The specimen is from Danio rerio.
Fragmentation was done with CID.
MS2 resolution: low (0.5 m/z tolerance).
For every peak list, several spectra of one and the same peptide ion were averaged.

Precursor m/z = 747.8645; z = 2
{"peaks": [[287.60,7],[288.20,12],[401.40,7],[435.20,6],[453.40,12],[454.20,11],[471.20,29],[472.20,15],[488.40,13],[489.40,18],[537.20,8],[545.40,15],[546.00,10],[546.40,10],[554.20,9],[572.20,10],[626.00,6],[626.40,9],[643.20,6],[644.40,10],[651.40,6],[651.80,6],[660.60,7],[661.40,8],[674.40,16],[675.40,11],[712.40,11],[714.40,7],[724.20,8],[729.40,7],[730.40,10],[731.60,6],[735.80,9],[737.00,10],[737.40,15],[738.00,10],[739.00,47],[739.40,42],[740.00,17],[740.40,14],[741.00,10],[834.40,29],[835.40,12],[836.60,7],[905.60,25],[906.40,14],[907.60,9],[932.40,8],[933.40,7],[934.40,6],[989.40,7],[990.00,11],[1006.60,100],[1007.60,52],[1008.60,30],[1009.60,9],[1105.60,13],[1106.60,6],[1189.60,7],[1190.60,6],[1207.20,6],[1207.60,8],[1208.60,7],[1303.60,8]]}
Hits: {"SSNTVTAC(cam)EGSILR": "99%"}
Modifications: carbamidomethylation on C8; Monoisotopic mass: 1493.7144 Da; Backbone bonds with an ion: 9 of 13
Matched peaks:
- 1006.60: y9
- 1007.60: y9 iso1
- 739.00: precursor-H2O 2+
- 471.20: b5-H2O
- 834.40: y7
- 905.60: y8
- 489.40: b5
- 674.40: y6
- 545.40: y5
- 906.40: y8 iso1
- 488.40: y4
- 1105.60: y10
- 288.20: y2
- 835.40: y7 iso1
- 453.40: y8 2+
- 572.20: b6-H2O
- 644.40: b7-NH3
- 1303.60: b13-NH3 or y12-NH3
- 932.40: b9-H2O
- 1207.60: b12
- 661.40: b7
- 401.40: y3
- 1208.60: b12 iso1
- 643.20: b7-H2O
- 1106.60: y10 iso1